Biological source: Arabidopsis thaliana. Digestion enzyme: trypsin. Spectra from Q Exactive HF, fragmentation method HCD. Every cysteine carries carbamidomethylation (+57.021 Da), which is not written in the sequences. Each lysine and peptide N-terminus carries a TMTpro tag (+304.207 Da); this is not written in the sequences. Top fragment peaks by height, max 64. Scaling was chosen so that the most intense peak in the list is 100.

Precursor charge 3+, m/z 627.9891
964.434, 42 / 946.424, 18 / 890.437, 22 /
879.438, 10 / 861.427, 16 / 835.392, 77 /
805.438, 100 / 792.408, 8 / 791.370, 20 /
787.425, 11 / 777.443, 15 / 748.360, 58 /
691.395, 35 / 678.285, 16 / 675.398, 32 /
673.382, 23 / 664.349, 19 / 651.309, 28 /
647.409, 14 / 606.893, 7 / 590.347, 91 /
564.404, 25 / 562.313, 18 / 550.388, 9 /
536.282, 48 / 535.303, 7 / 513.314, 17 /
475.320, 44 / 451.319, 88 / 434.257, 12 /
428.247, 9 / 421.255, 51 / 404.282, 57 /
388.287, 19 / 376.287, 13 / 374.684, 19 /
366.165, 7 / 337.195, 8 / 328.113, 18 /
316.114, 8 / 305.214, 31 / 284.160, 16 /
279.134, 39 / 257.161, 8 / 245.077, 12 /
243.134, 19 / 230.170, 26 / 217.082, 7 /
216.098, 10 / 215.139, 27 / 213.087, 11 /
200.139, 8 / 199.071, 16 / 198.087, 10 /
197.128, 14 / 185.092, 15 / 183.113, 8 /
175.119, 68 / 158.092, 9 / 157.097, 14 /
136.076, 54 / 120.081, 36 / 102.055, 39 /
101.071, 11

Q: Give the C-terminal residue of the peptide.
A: Arginine [R].

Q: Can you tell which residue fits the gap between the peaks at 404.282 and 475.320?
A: The spacing of 71.038 matches alanine (A), whose residue mass is 71.037.

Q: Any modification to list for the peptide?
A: No, there is none to report.

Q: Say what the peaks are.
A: 102.055 [Imm-E] | 120.081 [Imm-F] | 157.097 [int SP-CO] | 158.092 [y1-NH3] | 175.119 [y1] | 185.092 [int SP] | 198.087 [int TN-H2O] | 199.071 [int DT-H2O] | 213.087 [int PD] | 215.139 [int LE-CO] | 216.098 [int TN] | 217.082 [int DT] | 243.134 [int LE] | 257.161 [y2-NH3] | 305.214 [tag ion] | 328.113 [int PDD] | 374.684 [y6++] | 376.287 [a1] | 404.282 [b1] | 421.255 [y3] | 475.320 [b2] | 536.282 [y4] | 590.347 [b3] | 651.309 [y5] | 673.382 [b4-H2O] | 691.395 [b4] | 748.360 [y6] | 777.443 [a5] | 787.425 [b5-H2O] | 805.438 [b5] | 835.392 [y7] | 946.424 [y8-H2O] | 964.434 [y8]

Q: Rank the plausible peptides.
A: VADTNLESPDDFVR (very high, 99%)

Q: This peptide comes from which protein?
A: Isoamylase 3, chloroplastic (ISA3, Q9M0S5), residues 728 to 741; the same sequence is also encoded elsewhere (other genes: 3).

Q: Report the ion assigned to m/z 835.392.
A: mz=835.392; ion=y7; description=the last 7 residues (SPDDFVR), charge 1+

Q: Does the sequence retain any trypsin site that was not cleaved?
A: None.